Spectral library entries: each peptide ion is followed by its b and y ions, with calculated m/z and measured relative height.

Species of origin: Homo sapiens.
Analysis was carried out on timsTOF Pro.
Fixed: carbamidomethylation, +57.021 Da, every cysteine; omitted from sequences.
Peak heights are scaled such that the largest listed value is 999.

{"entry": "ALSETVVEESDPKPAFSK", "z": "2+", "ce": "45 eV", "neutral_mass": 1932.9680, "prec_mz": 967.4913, "m_z": [234.145, 381.213, 401.203, 502.251, 549.303, 601.319, 700.388, 774.451, 829.430, 889.478, 958.473, 976.510, 1045.505, 1105.552, 1160.532, 1234.595, 1333.663, 1432.732, 1533.780], "intensity": [973, 491, 473, 587, 762, 570, 508, 999, 333, 394, 552, 482, 219, 342, 114, 421, 368, 456, 184], "label": ["y2", "y3", "b4", "b5", "y5", "b6", "b7", "y7", "b8", "y8", "b9", "y9", "b10", "y10", "b11", "y11", "y12", "y13", "y14"]}

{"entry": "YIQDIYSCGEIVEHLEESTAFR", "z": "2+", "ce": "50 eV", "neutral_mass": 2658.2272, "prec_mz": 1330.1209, "m_z": [393.224, 494.272, 520.240, 581.304, 710.347, 796.388, 839.389, 883.420, 1043.450, 1089.532, 1218.575, 1229.514, 1317.643, 1342.598], "intensity": [505, 540, 494, 270, 129, 623, 458, 999, 623, 411, 435, 129, 306, 247], "label": ["y3", "y4", "b4", "y5", "y6", "b6", "y7", "b7", "b8", "y9", "y10", "b10", "y11", "b11"]}

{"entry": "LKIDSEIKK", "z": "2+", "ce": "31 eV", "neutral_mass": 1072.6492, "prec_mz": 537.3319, "m_z": [242.186, 275.208, 388.292, 470.297, 517.334, 604.366, 686.372, 719.393, 799.456, 832.477, 927.551, 960.572], "intensity": [620, 190, 408, 284, 343, 539, 999, 722, 460, 875, 343, 343], "label": ["b2", "y2", "y3", "b4", "y4", "y5", "b6", "y6", "b7", "y7", "b8", "y8"]}

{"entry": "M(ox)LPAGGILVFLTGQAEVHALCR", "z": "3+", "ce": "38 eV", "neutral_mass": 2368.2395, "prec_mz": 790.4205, "m_z": [358.180, 486.238, 519.271, 621.306, 656.330, 656.344, 677.848, 751.383, 800.917, 857.459, 868.496, 971.022, 1006.541, 1055.067, 1083.536, 1111.609, 1140.558], "intensity": [758, 620, 264, 655, 723, 678, 850, 115, 609, 999, 276, 609, 264, 436, 551, 574, 505], "label": ["b3", "b5", "y4", "y11++", "y5", "b7", "y12++", "y13++", "y14++", "y15++", "b9", "y18++", "y19++", "y20++", "y9", "y21++", "y10"]}

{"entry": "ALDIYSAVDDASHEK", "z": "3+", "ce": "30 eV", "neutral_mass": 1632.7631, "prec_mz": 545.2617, "m_z": [276.155, 286.145, 300.155, 401.172, 413.214, 450.707, 486.225, 500.246, 529.741, 571.283, 611.273, 663.335, 686.310, 801.337, 833.440, 900.406, 971.443, 1058.475, 1221.538, 1221.563], "intensity": [388, 561, 503, 190, 380, 429, 479, 999, 595, 553, 677, 355, 231, 966, 380, 91, 182, 512, 198, 322], "label": ["y2", "y5++", "b3", "y7++", "y3", "y8++", "y9++", "y4", "y10++", "y5", "y11++", "b6", "y6", "y7", "b8", "y8", "y9", "y10", "y11", "b12"]}

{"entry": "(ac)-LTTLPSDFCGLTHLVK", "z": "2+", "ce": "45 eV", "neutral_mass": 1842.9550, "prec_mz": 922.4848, "m_z": [257.150, 358.197, 359.265, 471.281, 496.324, 568.334, 597.372, 710.456, 767.477, 770.393, 927.508, 1074.576, 1189.603, 1276.635, 1373.688, 1486.772, 1598.788], "intensity": [355, 460, 315, 657, 552, 421, 907, 723, 552, 999, 946, 171, 776, 657, 946, 302, 276], "label": ["b2", "b3", "y3", "b4", "y4", "b5", "y5", "y6", "y7", "b7", "y8", "y9", "y10", "y11", "y12", "y13", "b14"]}